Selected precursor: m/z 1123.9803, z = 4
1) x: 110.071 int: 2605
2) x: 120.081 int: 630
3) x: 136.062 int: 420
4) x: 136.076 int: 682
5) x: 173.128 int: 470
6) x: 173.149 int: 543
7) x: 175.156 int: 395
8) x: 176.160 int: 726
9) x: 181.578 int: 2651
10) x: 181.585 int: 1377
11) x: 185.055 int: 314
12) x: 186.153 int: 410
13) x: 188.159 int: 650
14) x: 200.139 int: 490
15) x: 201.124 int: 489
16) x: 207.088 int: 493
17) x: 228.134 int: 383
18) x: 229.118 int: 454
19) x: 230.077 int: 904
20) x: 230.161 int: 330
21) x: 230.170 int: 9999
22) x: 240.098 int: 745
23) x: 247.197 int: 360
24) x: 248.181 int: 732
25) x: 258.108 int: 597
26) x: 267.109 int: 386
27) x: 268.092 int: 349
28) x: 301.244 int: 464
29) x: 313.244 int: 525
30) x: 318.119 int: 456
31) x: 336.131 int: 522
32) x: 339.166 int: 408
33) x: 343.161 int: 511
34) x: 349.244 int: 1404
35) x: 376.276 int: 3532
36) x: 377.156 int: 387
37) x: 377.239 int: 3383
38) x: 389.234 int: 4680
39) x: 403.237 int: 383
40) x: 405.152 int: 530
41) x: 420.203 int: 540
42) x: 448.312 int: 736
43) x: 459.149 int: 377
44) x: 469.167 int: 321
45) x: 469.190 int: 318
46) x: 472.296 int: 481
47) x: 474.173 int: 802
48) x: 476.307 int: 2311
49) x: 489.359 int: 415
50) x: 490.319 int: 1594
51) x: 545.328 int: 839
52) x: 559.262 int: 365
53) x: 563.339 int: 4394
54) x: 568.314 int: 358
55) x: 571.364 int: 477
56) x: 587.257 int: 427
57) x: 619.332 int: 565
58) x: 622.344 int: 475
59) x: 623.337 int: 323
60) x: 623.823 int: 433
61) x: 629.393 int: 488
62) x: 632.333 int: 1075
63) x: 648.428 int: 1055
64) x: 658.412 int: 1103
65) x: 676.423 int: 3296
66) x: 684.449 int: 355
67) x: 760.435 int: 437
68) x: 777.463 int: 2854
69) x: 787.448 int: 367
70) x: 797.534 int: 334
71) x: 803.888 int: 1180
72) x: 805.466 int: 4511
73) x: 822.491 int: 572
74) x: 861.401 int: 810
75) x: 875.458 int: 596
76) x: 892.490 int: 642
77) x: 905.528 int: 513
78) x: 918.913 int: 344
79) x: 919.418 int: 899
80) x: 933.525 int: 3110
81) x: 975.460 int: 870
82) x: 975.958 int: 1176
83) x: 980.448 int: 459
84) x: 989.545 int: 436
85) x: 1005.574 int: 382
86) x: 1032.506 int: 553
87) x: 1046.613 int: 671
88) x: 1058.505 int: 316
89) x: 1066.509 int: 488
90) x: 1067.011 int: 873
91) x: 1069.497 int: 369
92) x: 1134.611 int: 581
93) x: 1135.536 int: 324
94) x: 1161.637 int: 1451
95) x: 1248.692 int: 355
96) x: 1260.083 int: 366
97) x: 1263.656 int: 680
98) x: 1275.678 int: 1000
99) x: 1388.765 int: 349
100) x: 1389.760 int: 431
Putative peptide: [TMT6plex]-FVSIEQIDNIC[Carbamidomethyl]DS[Phospho]S[Phospho]EHS[Phospho]ILDDNNDEEIDMRNK[TMT6plex]
Assignment confidence: 0.90
Chemical formula: C171[13C]8H287N46[15N]2O76P3S2
Theoretical neutral mass: 4491.8932 Da
Mass error: -0.2 ppm
Matched intensity: 74%
Cleavages seen: 21 of 31
Protein's organism: Plasmodium falciparum
Order taken from the database: C11-I18, N22-D24, M29-R30
Marked peaks:
mz,ion
376.276,y(1)
490.319,y(2)
777.463,y(4)
389.234,y(4)(2+)
892.490,y(5)
1005.574,y(6)
1134.611,y(7)
1263.656,y(8)
632.333,y(8)(2+)
803.888,y(11)(2+)
861.401,y(12)(2+)
918.913,y(13)(2+)
975.460,y(14)(2+)
377.239,b(1)
476.307,b(2)
563.339,b(3)
676.423,b(4)
805.466,b(5)
933.525,b(6)
1046.613,b(7)
1161.637,b(8)
1275.678,b(9)
1388.765,b(10)
629.393,y(3)-NH3
760.435,y(4)-NH3
875.458,y(5)-NH3
623.823,y(8)-NH3(2+)
1066.509,y(16)-H3PO4(2+)
545.328,b(3)-H2O
658.412,b(4)-H2O
787.448,b(5)-H2O
349.244,a(1)
448.312,a(2)
648.428,a(4)
905.528,a(6)
173.128,int SI-CO
200.139,int NI-CO
201.124,int SI
228.134,int NI
229.118,int ID
230.077,int DN
240.098,int EQ-H2O
258.108,int EQ
267.109,int EH
343.161,int IDN
459.149,int DDNN
110.071,Imm-H
120.081,Imm-F
230.170,whole tag
975.958,y(14)(2+) isotope
1067.011,y(16)-H3PO4(2+) isotope
1389.760,b(10) isotope

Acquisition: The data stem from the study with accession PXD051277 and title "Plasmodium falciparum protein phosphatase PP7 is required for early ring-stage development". Species: Plasmodium falciparum 3D7. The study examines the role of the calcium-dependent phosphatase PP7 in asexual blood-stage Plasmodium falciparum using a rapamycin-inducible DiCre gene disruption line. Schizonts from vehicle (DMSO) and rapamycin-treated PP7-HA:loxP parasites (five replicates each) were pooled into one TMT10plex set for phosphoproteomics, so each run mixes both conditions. Sample conditions: strain: 3D7 DiCre PP7-HA:loxP; material: schizonts (saponin-lysed parasite pellet); medium: RPMI 1640 with Albumax II in human erythrocytes; extract: SMOAC phosphopeptide enrichment, basic reversed-phase fractionation; tmt channels: vehicle (DMSO) vs rapamycin-induced PP7 disruption, 5 each; fraction: fraction 4. Proteolysis: trypsin. Instrument: Orbitrap Eclipse, HCD.